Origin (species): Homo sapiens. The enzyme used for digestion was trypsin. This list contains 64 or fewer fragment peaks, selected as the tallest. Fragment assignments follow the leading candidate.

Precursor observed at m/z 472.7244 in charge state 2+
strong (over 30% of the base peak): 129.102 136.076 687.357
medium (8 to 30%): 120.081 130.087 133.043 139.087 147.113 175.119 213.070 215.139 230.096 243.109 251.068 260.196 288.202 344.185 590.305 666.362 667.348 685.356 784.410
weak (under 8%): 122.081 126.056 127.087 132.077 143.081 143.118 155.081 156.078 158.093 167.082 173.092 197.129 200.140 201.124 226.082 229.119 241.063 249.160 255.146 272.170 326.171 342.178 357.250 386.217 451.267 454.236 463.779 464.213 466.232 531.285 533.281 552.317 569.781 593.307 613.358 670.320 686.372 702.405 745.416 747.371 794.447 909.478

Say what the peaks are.
ion	m/z
imm(F)	120.08
a1	133.04
y1-NH3	158.09
y1	175.12
a2	230.10
y2-NH3	255.15
y2	272.17
y7^2+	344.19
y4	386.22
precursor-NH3^2+	464.21
y5	533.28
y6	590.31
y7-NH3	670.32
y7	687.36
y8	784.41

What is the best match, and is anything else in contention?
#1 C[+57.0215]PPGFGGPR - firm